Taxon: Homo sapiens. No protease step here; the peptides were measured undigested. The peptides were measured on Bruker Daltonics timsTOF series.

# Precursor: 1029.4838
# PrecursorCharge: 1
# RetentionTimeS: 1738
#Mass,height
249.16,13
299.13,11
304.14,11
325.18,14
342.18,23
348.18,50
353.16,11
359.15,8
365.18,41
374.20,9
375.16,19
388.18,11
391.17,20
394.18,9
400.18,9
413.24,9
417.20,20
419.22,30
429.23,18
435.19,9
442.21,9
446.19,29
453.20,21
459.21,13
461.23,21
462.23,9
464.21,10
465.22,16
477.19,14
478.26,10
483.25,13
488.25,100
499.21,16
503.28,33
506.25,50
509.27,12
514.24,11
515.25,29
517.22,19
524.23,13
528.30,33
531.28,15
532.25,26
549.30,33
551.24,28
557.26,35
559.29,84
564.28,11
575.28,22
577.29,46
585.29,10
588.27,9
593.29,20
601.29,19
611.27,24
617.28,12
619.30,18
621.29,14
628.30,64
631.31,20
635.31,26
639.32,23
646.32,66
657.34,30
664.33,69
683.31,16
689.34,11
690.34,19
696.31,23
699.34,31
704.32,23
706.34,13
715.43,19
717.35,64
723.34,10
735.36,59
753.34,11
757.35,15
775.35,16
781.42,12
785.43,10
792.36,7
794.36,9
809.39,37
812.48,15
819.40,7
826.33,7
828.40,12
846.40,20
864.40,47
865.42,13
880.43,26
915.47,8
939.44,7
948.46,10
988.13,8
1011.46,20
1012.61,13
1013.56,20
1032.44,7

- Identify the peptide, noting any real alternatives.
  YLAASASAEF
ID confidence: 0.99
Other possibilities: n/a

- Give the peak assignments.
  249.16: a2, 348.18: b3, 359.15: internal ASAE, 419.22: b4, 453.20: y4, 478.26: a5, 488.25: b5-H2O, 506.25: b5, 524.23: y5, 549.30: a6, 559.29: b6-H2O, 577.29: b6, 611.27: y6, 646.32: b7-H2O, 664.33: b7, 717.35: b8-H2O, 735.36: b8, 753.34: y8, 846.40: b9-H2O, 864.40: b9, 1011.46: precursor-H2O

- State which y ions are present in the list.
  y4, y5, y6 and y8.